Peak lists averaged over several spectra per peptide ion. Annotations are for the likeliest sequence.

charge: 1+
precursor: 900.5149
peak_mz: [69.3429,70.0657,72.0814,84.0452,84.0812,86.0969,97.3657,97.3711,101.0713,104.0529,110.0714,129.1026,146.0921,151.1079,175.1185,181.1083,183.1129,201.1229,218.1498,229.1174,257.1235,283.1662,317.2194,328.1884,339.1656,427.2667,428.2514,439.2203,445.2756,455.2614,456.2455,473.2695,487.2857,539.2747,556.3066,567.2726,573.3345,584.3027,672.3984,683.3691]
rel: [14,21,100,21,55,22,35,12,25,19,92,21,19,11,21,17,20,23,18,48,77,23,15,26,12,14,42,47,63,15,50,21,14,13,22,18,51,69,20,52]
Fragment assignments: 218.1498 y2+; 317.2194 y3+; 445.2756 y4+; 573.3345 y5+; 672.3984 y6+; 229.1174 b2+; 328.1884 b3+; 456.2455 b4+; 584.3027 b5+; 683.3691 b6+; 129.1026 y1-H2O+; 427.2667 y4-H2O+; 428.2514 y4-NH3+; 556.3066 y5-NH3+; 439.2203 b4-NH3+; 567.2726 b5-NH3+; 201.1229 a2+; 257.1235 internal QQ; 455.2614 internal VQQV; 72.0814 immonium V; 84.0452 immonium Q-NH3; 84.0812 immonium K-NH3; 86.0969 immonium L/I; 101.0713 immonium Q
Assignment: N(deam)LVQQVAK
Posterior probability: 0.99
Mods: deamidation on N1; Formula: C39H69N11O13; Calculated monoisotopic mass: 899.5076 Da; Explained intensity: 71%; Cleavages seen: 5 of 7; From protein: Malate dehydrogenase (mdh, P61889); Residues: 100-107; Protein's organism: Escherichia coli

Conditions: organism=Escherichia coli. Precursor fragmentation: HCD.